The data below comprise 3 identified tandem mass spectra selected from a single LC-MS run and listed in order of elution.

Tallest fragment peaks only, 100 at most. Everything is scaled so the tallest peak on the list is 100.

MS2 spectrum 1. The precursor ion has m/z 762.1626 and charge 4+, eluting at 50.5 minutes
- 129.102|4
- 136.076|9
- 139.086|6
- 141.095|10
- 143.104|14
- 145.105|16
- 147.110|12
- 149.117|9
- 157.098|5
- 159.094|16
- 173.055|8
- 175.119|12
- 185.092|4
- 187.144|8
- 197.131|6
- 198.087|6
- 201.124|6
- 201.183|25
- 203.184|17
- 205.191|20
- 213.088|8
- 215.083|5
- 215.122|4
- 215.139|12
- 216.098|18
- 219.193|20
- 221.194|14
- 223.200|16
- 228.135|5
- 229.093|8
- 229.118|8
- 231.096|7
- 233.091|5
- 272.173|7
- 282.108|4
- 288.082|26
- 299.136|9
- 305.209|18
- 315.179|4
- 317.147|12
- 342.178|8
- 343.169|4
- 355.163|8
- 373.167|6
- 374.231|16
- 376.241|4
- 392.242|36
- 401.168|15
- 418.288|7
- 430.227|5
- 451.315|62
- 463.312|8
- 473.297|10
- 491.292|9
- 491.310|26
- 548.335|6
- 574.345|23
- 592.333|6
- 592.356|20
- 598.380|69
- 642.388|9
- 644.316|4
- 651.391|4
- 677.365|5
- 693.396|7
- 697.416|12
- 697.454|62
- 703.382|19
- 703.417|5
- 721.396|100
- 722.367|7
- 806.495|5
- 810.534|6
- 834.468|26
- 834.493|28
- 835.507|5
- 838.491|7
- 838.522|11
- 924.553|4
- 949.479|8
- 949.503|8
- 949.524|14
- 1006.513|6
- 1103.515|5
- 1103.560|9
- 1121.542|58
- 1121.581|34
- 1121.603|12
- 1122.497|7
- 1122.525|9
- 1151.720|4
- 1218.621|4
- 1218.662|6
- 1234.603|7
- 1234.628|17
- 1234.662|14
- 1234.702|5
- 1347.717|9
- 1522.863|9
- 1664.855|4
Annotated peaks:
y1 +K[iTRAQ8plex]	451.315
y2 +F	598.380
y3 +V	697.454
y4 +I	810.534
y7 +LNN	1151.720
b1 +[iTRAQ8plex]-S	392.242
b2 +V	491.310
b3 +T	592.356
b4 +E	721.396
b5 +L	834.493
y19-18^2	1218.662
b2-18	473.297
b3-18	574.345
b4-18	703.382
b8-17	1103.560
a2	463.312
internal-ITNT	430.227
whole tag	305.209
Proposed peptides:
- [iTRAQ8plex]-SVTELNGDIITNTMTLNNIVFK[iTRAQ8plex] (prob. 0.90)
Species: Felis catus

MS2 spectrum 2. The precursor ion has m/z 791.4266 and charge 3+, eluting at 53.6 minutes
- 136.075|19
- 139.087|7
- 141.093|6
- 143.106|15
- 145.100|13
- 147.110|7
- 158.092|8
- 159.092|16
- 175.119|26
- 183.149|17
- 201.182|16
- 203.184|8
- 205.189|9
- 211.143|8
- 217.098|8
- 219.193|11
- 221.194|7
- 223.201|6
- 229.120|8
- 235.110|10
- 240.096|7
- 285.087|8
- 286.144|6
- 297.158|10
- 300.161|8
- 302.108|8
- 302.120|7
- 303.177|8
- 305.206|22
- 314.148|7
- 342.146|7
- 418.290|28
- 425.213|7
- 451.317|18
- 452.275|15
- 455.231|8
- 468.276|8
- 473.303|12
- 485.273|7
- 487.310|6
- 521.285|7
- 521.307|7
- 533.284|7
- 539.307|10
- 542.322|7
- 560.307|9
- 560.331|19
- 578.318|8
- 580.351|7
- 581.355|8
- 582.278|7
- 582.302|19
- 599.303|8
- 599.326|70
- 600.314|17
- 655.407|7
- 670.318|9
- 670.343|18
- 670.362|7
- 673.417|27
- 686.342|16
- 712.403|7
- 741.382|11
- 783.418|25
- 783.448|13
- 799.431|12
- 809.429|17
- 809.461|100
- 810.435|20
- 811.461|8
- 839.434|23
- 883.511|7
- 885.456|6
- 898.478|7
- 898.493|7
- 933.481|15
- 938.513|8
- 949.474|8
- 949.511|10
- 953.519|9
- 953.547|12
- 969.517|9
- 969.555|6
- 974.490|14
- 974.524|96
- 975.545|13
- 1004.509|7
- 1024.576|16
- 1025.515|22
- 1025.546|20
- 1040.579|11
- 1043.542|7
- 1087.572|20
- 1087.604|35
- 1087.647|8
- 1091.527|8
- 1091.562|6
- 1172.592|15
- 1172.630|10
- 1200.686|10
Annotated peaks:
y1 +R	175.119
y4 +MLN	533.284
y8	933.481
y9 +A	1004.509
y10 +S	1091.562
b1 +[iTRAQ8plex]-F	452.275
b2 +S	539.307
b3 +M[Oxidation]	686.342
b4 +L	799.431
b5 +V	898.493
b6 +A	969.555
b7 +A	1040.579
y1-17	158.092
b2-18	521.307
Proposed peptides:
- [iTRAQ8plex]-FSM[Oxidation]LVAAIQSAGLTEMLNR (prob. 0.90)
Species: Felis catus
Probably mixed in: [iTRAQ8plex]-PASLWDLLFSEPIPAQQR, charge 3, m/z 791.44; its peaks: y2 303.177, b2 473.303, b3 560.331, y5 599.326, b4 673.417, y6 712.403, y7 809.461, b6 974.524, b7 1087.604, b8 1200.686

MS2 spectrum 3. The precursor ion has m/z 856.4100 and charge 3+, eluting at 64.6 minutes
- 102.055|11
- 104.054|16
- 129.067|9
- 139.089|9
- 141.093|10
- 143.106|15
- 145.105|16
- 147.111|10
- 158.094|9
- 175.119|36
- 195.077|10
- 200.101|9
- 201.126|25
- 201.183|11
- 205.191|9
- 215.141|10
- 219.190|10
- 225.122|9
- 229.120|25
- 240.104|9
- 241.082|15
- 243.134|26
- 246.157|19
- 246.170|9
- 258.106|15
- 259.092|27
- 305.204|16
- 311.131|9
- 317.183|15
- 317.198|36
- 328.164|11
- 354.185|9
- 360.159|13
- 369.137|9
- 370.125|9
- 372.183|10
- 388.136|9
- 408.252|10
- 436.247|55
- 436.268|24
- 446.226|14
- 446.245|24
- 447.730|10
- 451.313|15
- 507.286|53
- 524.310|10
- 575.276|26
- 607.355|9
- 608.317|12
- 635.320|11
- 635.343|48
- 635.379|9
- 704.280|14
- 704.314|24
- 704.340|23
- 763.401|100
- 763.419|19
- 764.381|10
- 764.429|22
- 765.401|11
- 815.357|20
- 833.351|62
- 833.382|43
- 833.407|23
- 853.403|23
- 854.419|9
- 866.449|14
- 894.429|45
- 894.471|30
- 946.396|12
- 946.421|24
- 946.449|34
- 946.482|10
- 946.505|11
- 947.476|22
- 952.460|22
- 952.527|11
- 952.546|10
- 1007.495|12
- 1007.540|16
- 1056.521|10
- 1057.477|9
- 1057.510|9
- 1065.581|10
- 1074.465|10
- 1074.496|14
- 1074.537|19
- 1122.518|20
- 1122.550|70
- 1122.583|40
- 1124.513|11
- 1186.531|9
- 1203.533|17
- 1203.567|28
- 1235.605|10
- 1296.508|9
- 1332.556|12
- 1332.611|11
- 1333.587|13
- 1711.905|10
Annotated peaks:
y1 +R	175.119
y2 +A	246.157
y3 +A	317.198
y4 +E	446.226
y5 +E	575.276
y6 +E	704.314
y7 +E	833.351
y8 +L	946.449
y9 +Q	1074.496
y10 +E	1203.533
y11 +E	1332.611
b1 +[iTRAQ8plex]-M	436.247
b2 +A	507.286
b3 +Q	635.343
b4 +Q	763.401
b5 +M	894.429
b6 +L	1007.540
b7 +D	1122.550
y1-17	158.094
y7-18	815.357
y9-17	1057.477
y10-17	1186.531
a1	408.252
a3	607.355
a5	866.449
imm. E	102.055
imm. M	104.054
Proposed peptides:
- [iTRAQ8plex]-MAQQMLDLEEQLEEEEAAR (prob. 0.99)
Species: Felis catus

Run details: The sample was prepared from Felis catus. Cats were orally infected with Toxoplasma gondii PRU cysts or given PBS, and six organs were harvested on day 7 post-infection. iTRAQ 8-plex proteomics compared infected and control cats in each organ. Conditions of this sample: time: 7 days post-infection. Enzyme: trypsin. The data come from TripleTOF 5600.